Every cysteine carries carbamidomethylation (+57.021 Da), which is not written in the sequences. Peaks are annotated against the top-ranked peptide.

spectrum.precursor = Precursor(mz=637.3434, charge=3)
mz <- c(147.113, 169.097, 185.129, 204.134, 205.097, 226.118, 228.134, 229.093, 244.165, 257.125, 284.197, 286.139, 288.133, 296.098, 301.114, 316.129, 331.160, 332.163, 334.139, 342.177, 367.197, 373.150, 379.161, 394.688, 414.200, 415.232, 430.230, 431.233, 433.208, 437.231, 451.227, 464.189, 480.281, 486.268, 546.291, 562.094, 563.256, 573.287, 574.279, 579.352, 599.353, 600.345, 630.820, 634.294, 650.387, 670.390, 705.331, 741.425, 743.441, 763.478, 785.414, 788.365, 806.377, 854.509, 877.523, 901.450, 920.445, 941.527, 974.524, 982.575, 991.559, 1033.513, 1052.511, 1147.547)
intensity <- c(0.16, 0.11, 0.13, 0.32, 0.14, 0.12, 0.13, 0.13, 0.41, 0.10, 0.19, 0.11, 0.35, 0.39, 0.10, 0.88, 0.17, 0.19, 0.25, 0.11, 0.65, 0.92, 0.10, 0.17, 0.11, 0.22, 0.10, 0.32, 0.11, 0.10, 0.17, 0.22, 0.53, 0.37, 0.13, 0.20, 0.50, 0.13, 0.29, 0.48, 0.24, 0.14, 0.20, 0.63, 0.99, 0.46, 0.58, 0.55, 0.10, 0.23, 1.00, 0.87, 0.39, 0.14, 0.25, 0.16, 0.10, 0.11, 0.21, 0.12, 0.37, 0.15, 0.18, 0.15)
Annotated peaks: 147.113: y1, 204.134: y2, 367.197: y3, 480.281: y4, 579.352: y5, 650.387: y6, 763.478: y7, 877.523: y8, 991.559: y9, 296.098: b2, 464.189: b4, 563.256: b5, 634.294: b6, 705.331: b7, 806.377: b8, 1033.513: b10, 1147.547: b11, 574.279: b11^2, 630.820: b12^2, 974.524: y9-NH3, 788.365: b8-H2O, 394.688: b8-H2O^2, 901.450: b9-H2O, 451.227: b9-H2O^2, 169.097: internal PA, 185.129: internal LA, 228.134: internal LN, 229.093: internal NN, 284.197: internal LAV, 342.177: internal LNN
Suggested sequence: (+43.01)-DHPAVAATLNNLAVLYGK
Match confidence: confident, 99%
PTMs: carbamylation on the N-terminus | Theoretical neutral mass: 1909.0058 Da | Precursor error: +1.4 ppm | Intensity explained: 53% | Observed mass: 1909.008 Da | Order not fixed by the main ion series: D1-H2, P3-A4

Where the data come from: Sample origin: Homo sapiens. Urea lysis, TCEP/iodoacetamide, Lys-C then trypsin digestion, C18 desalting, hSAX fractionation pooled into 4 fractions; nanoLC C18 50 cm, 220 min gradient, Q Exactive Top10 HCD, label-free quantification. Recorded for this sample: strain: NB4; material: cells; medium: RPMI-1640; method: label-free nanoLC-MS/MS, Q Exactive, Top10 HCD. Protein digestion was performed with trypsin. The technique used to fragment the peptides was HCD.